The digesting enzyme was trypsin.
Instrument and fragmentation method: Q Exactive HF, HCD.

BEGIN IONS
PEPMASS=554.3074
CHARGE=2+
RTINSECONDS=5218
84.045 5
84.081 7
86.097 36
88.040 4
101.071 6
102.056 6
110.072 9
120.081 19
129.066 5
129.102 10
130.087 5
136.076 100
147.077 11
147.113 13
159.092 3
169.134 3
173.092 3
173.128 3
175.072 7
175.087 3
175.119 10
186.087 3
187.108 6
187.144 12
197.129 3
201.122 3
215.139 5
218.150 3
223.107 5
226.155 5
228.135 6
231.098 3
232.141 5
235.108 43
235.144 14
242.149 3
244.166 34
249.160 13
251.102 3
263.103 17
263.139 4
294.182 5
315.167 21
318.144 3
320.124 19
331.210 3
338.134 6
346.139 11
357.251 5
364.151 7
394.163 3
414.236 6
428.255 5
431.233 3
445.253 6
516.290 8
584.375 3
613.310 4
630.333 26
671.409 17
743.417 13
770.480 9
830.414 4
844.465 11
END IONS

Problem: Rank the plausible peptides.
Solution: SSYVSVQIPK - 0.99

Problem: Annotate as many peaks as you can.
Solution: 147.113 -> y1; 244.166 -> y2; 357.251 -> y3; 584.375 -> y5; 671.409 -> y6; 770.480 -> y7; 175.072 -> b2; 338.134 -> b3; 129.102 -> y1-H2O; 130.087 -> y1-NH3; 226.155 -> y2-H2O; 320.124 -> b3-H2O; 147.077 -> a2; 187.108 -> int VS; 223.107 -> int SY-CO; 228.135 -> int VQ; 235.144 -> int YV-CO; 242.149 -> int QI; 251.102 -> int SY; 263.139 -> int YV; 315.167 -> int SVQ; 414.236 -> int VSVQ; 84.045 -> imm(Q-NH3); 84.081 -> imm(K-NH3); 86.097 -> imm(L/I); 101.071 -> imm(Q); 136.076 -> imm(Y)

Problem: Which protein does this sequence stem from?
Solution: Serpin domain-containing protein (srp-2, O17365, Caenorhabditis elegans), residues 251 to 260.

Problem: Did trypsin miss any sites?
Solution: The peptide contains none.

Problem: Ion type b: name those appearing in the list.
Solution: b2 and b3.